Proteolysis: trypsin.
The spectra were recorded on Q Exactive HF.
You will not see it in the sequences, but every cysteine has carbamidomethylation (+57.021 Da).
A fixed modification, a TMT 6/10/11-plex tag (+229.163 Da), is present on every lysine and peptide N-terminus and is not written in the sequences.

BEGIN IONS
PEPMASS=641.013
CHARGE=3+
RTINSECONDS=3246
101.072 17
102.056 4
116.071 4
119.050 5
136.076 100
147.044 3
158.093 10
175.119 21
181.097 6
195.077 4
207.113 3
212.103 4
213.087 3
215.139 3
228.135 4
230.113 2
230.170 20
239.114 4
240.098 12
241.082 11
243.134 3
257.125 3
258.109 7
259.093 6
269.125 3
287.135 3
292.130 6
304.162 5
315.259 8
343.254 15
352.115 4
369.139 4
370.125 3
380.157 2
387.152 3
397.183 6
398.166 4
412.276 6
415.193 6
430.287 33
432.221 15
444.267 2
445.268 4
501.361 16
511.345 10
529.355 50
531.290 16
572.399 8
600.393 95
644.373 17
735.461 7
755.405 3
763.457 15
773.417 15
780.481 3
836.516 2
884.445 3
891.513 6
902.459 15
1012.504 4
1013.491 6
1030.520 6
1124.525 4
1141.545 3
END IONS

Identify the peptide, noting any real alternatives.
ISVAYQQEELVQER (prob. 99%)

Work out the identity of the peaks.
y1 +R (175.12), y2 +E (304.16), y3 +Q (432.22), y4 +V (531.29), y5 +L (644.37), y6 +E (773.42), y7 +E (902.46), y8 +Q (1030.52), b1 +I (343.25), b2 +S (430.29), b3 +V (529.36), b4 +A (600.39), b5 +Y (763.46), b6 +Q (891.51), y1-17 (158.09), y2-17 (287.14), y3-17 (415.19), y6-18 (755.41), y7-18 (884.45), y8-18 (1012.50), y8-17 (1013.49), y9-17 (1141.55), b2-18 (412.28), b3-18 (511.35), a1 (315.26), a3 (501.36), a4 (572.40), a5 (735.46), int. EL-28 (215.14), int. VQ (228.14), int. QE-28 (230.11), int. QE-18 (240.10), int. EE-18 (241.08), int. EL (243.13), int. QQ (257.13), int. QE (258.11), int. EE (259.09), int. YQ (292.13), int. QEE-18 (369.14), int. QEE (387.15), imm Q (101.07), imm E (102.06), imm Y (136.08), intact tag (230.17)

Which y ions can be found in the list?
y1, y2, y3, y4, y5, y6, y7 and y8.

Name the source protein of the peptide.
Titin (Ttn, A2ASS6), residues 11285 to 11298.

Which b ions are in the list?
b1, b2, b3, b4, b5 and b6.